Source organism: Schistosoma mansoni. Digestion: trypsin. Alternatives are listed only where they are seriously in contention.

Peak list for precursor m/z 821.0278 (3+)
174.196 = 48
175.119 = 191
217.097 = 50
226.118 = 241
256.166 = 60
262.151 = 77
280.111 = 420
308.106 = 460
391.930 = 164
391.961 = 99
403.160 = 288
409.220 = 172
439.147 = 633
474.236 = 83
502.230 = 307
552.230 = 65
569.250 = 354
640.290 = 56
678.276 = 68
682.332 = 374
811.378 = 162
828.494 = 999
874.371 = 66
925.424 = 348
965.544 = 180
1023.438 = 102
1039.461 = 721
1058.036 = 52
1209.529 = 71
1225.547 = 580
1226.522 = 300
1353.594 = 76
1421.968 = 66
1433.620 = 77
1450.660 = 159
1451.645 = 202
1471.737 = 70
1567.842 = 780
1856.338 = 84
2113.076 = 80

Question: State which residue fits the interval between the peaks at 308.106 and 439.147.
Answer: Difference 131.041, in line with methionine (M) (residue mass 131.040).

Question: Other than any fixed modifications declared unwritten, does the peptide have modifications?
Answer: Yes. Mods: carbamidomethylation on C1 and carbamidomethylation on C17.

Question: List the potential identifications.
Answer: {"C(cam)FMLGSVDTPQWNNELC(cam)FSR": 0.99}

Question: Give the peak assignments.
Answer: y1+ (175.119), internal PQ (226.118), y2+ (262.151), a2+ (280.111), b2+ (308.106), y3+ (409.220), b3+ (439.147), b4+ (552.230), y4+ (569.250), b6-H2O+ (678.276), y5+ (682.332), y6+ (811.378), y7+ (925.424), y8+ (1039.461), y9+ (1225.547), y10+ (1353.594), y11-NH3+ (1433.620), y11+ (1450.660)

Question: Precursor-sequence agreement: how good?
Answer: The calculated m/z comes out at 821.0293, for an error of -1.8 ppm.

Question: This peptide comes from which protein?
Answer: SH2 domain-containing protein (A0A5K4FAP3), residues 1878 to 1897; it is shared, with other genes numbering 1.

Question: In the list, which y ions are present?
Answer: y1, y2, y3, y4, y5, y6, y7, y8, y9, y10 and y11.

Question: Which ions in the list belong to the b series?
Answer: b2, b3 and b4.